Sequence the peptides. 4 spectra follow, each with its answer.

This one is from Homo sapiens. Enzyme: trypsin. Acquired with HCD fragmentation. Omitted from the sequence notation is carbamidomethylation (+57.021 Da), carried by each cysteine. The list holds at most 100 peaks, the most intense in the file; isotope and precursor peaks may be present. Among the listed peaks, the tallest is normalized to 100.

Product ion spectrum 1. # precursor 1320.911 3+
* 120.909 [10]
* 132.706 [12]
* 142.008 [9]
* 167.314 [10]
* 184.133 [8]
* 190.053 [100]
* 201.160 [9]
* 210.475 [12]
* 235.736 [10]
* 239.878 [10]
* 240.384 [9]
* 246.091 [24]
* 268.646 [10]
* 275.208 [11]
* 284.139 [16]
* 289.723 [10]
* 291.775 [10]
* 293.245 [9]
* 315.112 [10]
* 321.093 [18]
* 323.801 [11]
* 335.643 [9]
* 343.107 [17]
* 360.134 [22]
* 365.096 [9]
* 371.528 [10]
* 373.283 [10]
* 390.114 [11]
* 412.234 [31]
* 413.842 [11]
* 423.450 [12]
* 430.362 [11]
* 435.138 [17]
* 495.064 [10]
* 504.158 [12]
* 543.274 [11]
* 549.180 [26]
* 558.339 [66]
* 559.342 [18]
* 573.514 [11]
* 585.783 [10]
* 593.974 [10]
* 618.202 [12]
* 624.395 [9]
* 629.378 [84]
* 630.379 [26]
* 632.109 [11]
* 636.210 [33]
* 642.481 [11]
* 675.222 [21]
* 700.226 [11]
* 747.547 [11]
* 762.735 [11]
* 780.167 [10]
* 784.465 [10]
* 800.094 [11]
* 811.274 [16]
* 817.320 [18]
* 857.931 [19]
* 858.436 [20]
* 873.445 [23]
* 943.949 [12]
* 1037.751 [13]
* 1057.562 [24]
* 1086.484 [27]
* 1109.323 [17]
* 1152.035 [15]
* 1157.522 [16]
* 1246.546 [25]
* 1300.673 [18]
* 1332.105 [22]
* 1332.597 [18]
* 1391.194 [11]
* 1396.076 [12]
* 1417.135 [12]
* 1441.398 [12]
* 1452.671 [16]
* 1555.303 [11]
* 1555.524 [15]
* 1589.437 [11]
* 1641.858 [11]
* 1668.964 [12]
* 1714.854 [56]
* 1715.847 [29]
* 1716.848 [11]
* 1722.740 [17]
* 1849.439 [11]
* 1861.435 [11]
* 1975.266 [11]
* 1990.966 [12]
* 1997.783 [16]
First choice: [+42.0106]-M[+15.9949]MNNSGYSDAGLGLGDETDEMPSTEKDLAEDAPWKK
Certainty: 0.85
Modified residues: acetylation on the N-terminus and oxidation on M1; Measured neutral mass: 3959.711 Da
Interpreted peaks: 190.05 [b1]; 246.09 [int MN]; 275.21 [y2]; 284.14 [int PW]; 321.09 [b2]; 360.13 [int MNN]; 412.23 [int PWK]; 435.14 [b3]; 543.27 [int PSTEK]; 549.18 [b4]; 558.34 [y4]; 559.34 [y4 isotope]; 618.20 [b5-H2O]; 629.38 [y5]; 630.38 [y5 isotope]; 636.21 [b5]; 675.22 [b6-H2O]; 857.93 [y15++]; 858.44 [y15++ isotope]; 873.45 [y7]; 1057.56 [y9]; 1152.04 [y20-NH3++]; 1246.55 [y22++]; 1300.67 [y11]; 1714.85 [y15]; 1715.85 [y15 isotope]; 1716.85 [y15 2nd isotope]

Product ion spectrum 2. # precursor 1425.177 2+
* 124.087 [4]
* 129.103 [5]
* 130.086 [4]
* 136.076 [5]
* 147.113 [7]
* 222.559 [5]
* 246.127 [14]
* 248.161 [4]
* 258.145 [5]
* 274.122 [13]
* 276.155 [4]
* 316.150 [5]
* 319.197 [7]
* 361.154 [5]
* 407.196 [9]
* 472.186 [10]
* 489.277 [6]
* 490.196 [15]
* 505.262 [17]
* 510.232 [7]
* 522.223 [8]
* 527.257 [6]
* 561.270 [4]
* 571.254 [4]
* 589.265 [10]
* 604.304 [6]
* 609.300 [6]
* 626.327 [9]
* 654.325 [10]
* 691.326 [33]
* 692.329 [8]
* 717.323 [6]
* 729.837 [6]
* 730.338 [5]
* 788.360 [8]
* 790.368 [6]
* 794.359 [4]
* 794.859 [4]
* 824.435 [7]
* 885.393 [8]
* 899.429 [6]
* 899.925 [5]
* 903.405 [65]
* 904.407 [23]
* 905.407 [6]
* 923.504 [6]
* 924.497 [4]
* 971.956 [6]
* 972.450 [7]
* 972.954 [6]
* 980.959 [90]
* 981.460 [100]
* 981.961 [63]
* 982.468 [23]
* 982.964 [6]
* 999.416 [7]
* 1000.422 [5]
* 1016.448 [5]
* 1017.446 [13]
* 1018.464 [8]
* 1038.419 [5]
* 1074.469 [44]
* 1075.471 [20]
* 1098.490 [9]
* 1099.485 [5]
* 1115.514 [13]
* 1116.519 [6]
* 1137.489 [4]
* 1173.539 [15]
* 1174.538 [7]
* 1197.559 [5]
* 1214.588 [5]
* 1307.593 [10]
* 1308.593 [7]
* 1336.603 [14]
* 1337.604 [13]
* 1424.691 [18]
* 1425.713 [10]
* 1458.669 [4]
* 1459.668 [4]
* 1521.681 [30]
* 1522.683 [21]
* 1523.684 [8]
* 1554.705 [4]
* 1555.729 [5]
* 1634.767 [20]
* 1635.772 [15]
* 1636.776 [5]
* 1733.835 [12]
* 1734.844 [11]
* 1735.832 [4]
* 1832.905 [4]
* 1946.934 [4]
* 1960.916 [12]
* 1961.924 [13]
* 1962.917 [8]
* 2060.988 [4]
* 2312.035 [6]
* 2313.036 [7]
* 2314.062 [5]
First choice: CISEVQANNVVLGQYVGNPDGEGEATK with an M+1 precursor
Certainty: 0.90
Modified residues: only the fixed ones; Measured neutral mass: 2848.339 Da (M+1 peak)
Interpreted peaks: 129.10 [y1-H2O]; 130.09 [y1-NH3]; 136.08 [Imm-Y]; 147.11 [y1]; 246.13 [a2]; 248.16 [y2]; 274.12 [b2]; 316.15 [int SEV]; 319.20 [y3]; 361.15 [b3]; 472.19 [b4-H2O]; 490.20 [b4]; 505.26 [y5]; 561.27 [a5]; 571.25 [b5-H2O]; 589.27 [b5]; 691.33 [y7]; 692.33 [y7 isotope]; 717.32 [b6]; 788.36 [b7]; 903.41 [y9]; 904.41 [y9 isotope]; 905.41 [y9 2nd isotope]; 999.42 [b9-NH3]; 1000.42 [b9-NH3 isotope]; 1016.45 [b9]; 1017.45 [y10]; 1074.47 [y11]; 1075.47 [y11 isotope]; 1098.49 [b10-NH3]; 1099.49 [b10-NH3 isotope]; 1115.51 [b10]; 1116.52 [b10 isotope]; 1173.54 [y12]; 1174.54 [y12 isotope]; 1197.56 [b11-NH3]; 1214.59 [b11]; 1336.60 [y13]; 1337.60 [y13 isotope]; 1521.68 [y15]; 1522.68 [y15 isotope]; 1523.68 [y15 2nd isotope]; 1634.77 [y16]; 1635.77 [y16 isotope]; 1636.78 [y16 2nd isotope]; 1733.84 [y17]; 1734.84 [y17 isotope]; 1832.91 [y18]; 1946.93 [y19]; 2060.99 [y20]

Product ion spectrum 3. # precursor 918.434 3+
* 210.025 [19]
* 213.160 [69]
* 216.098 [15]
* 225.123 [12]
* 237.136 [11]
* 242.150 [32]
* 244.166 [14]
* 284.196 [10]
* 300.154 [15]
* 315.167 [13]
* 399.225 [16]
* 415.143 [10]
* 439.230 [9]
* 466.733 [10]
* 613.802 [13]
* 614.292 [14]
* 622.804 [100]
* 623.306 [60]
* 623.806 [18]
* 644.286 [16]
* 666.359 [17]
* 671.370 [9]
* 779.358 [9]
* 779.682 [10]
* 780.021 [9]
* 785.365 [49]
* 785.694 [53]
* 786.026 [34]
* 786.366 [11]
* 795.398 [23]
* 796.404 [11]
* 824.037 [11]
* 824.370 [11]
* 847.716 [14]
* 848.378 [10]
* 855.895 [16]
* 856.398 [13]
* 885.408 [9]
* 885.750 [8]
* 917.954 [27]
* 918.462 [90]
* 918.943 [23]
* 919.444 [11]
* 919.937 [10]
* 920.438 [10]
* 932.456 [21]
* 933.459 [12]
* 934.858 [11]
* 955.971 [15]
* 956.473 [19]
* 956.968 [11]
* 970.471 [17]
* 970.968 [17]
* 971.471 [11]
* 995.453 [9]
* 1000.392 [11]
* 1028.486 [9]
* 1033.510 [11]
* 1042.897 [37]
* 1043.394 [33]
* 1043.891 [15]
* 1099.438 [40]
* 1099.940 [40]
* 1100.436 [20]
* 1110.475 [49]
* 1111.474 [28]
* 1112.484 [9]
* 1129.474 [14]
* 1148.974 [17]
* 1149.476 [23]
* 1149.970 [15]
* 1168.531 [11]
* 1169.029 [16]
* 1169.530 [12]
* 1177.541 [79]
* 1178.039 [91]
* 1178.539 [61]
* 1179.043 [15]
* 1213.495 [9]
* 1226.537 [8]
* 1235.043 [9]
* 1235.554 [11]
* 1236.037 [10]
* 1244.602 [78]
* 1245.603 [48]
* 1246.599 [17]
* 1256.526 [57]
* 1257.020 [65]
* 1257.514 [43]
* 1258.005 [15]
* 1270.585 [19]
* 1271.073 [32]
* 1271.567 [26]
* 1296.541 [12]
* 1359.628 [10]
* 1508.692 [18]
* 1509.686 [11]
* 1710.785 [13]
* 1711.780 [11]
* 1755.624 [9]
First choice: VLADPSDDTKGFFDPNTHENLTYR with an M+1 precursor
Certainty: 0.90
Modified residues: none; Measured neutral mass: 2752.280 Da (M+1 peak)
Interpreted peaks: 213.16 [b2]; 216.10 [int NT]; 284.20 [b3]; 300.15 [int LAD]; 399.23 [b4]; 415.14 [int DPSD]; 439.23 [y3]; 466.73 [y7++]; 613.80 [y10-H2O++]; 614.29 [y10-NH3++]; 622.80 [y10++]; 623.31 [y10++ isotope]; 623.81 [y10++ 2nd isotope]; 644.29 [int PSDDTK]; 666.36 [y5]; 795.40 [y6]; 796.40 [y6 isotope]; 855.90 [y14++]; 856.40 [y14++ isotope]; 932.46 [y7]; 933.46 [y7 isotope]; 970.47 [y16++]; 970.97 [y16++ isotope]; 971.47 [y16++ 2nd isotope]; 1033.51 [y8]; 1168.53 [y20-H2O++]; 1169.03 [y20-H2O++ isotope]; 1169.53 [y20-H2O++ 2nd isotope]; 1177.54 [y20++]; 1178.04 [y20++ isotope]; 1178.54 [y20++ 2nd isotope]; 1179.04 [y20++ 3rd isotope]; 1226.54 [y21-NH3++]; 1235.04 [y21++]; 1235.55 [y21++ isotope]; 1244.60 [y10]; 1245.60 [y10 isotope]; 1246.60 [y10 2nd isotope]; 1270.59 [y22++]; 1359.63 [y11]; 1508.69 [b14]; 1509.69 [b14 isotope]; 1710.79 [y14]; 1711.78 [y14 isotope]

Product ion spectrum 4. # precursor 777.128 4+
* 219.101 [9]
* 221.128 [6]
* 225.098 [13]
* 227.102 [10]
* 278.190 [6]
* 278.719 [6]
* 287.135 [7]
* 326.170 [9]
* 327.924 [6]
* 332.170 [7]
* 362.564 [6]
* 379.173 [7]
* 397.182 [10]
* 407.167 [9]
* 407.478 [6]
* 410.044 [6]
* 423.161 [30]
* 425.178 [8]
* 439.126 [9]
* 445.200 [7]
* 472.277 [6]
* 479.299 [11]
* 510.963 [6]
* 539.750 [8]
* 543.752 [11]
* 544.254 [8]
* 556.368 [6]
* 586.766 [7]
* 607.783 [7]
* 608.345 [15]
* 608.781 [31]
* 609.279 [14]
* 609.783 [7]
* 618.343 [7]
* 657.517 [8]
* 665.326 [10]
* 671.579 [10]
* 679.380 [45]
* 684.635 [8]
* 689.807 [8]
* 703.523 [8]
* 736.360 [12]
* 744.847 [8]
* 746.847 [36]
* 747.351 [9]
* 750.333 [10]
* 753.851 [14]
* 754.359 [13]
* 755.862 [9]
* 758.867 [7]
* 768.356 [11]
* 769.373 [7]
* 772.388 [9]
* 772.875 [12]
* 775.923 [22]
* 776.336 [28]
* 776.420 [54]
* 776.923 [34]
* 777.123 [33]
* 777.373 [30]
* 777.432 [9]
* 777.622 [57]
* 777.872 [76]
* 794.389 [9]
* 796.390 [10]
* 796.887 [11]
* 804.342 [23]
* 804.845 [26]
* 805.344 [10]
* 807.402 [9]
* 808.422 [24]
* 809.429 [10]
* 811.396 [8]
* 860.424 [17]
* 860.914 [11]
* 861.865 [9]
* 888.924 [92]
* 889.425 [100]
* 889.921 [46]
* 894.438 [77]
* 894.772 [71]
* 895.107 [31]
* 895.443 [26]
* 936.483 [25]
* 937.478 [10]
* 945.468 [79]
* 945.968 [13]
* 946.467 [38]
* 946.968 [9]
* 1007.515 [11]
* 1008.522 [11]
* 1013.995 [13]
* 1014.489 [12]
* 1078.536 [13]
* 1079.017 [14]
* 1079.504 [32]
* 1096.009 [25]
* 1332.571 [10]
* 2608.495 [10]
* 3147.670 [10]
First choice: AESHPEVSIEHLGQVVQCSREEGLVCR
Certainty: 0.90
Modified residues: only the fixed ones; Measured neutral mass: 3104.483 Da
Interpreted peaks: 326.17 [int PEV]; 397.18 [a4]; 407.17 [b4-H2O]; 425.18 [b4]; 608.78 [b11++]; 609.28 [b11++ isotope]; 609.78 [b11++ 2nd isotope]; 665.33 [b12++]; 746.85 [y12++]; 747.35 [y12++ isotope]; 750.33 [b7]; 772.88 [prec-NH3++++]; 777.12 [prec++++]; 777.37 [prec++++ isotope]; 777.62 [prec++++ 2nd isotope]; 777.87 [prec++++ 3rd isotope]; 796.39 [y13++]; 796.89 [y13++ isotope]; 807.40 [b15++]; 860.42 [y14++]; 888.92 [y15++]; 889.43 [y15++ isotope]; 889.92 [y15++ 2nd isotope]; 894.44 [y23+++]; 894.77 [y23+++ isotope]; 895.11 [y23+++ 2nd isotope]; 895.44 [y23+++ 3rd isotope]; 945.47 [y16++]; 945.97 [y16++ isotope]; 1014.00 [y17++]; 1014.49 [y17++ isotope]; 1078.54 [y18++]; 1079.50 [b10]